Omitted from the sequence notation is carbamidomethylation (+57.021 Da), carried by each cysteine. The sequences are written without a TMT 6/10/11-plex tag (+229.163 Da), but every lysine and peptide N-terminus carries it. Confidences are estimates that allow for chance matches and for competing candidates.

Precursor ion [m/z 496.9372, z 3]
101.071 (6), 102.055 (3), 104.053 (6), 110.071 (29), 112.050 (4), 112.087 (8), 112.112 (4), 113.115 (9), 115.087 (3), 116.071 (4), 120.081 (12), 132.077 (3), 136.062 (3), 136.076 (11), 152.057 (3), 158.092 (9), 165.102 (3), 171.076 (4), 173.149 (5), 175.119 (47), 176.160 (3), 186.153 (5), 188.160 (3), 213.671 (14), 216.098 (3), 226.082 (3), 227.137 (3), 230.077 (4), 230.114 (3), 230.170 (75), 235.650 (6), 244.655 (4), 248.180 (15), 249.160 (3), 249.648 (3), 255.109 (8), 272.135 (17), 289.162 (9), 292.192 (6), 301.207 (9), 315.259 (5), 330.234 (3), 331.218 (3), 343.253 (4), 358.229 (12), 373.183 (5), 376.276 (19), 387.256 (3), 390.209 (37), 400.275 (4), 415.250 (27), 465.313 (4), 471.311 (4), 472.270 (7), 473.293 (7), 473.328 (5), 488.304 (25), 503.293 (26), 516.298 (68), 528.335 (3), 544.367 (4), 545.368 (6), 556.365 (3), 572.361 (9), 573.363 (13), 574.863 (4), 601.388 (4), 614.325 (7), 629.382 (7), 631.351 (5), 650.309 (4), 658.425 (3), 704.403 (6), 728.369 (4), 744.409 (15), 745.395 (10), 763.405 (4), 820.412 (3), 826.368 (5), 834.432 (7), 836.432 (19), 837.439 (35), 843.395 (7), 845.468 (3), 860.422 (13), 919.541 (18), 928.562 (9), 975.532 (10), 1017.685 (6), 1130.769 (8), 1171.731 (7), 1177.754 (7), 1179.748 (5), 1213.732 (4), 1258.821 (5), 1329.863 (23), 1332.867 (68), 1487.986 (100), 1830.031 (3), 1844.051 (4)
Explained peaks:
m/z 175.119: y1 +R
m/z 289.162: y2 +N
m/z 390.209: y3 +T
m/z 503.293: y4 +L
m/z 631.351: y5 +Q
m/z 745.395: y6 +N
m/z 860.422: y7 +D
m/z 301.207: b1 +A
m/z 415.250: b2 +N
m/z 516.298: b3 +T
m/z 629.382: b4 +L
m/z 744.409: b5 +D
m/z 158.092: y1-NH3
m/z 272.135: y2-NH3
m/z 373.183: y3-NH3
m/z 614.325: y5-NH3
m/z 728.369: y6-NH3
m/z 843.395: y7-NH3
m/z 387.256: a2
m/z 488.304: a3
m/z 601.388: a4
m/z 101.071: immonium Q
m/z 112.087: immonium R-NH3
m/z 230.170: intact tag
Suggested sequence: ANTLDNQLTNR
Assignment confidence: 99%
Could also be: none in contention
Mods: only the fixed ones
Chemical formula: C58[13C]4H106N19[15N]O22
Monoisotopic mass: 1487.7895 Da
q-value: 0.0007
Neutral mass: 1487.790 Da

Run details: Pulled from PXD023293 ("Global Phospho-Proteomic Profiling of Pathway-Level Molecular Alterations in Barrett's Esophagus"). Sample origin: Homo sapiens. Sample details: material: esophageal biopsy; multiplexed: Barrett's esophagus, paired adjacent normal and non-Barrett's control biopsies. Protease: trypsin. Analysis was carried out on Q Exactive HF-X. Fragment m/z values are singly charged equivalents where a charge could be assigned, and as recorded otherwise.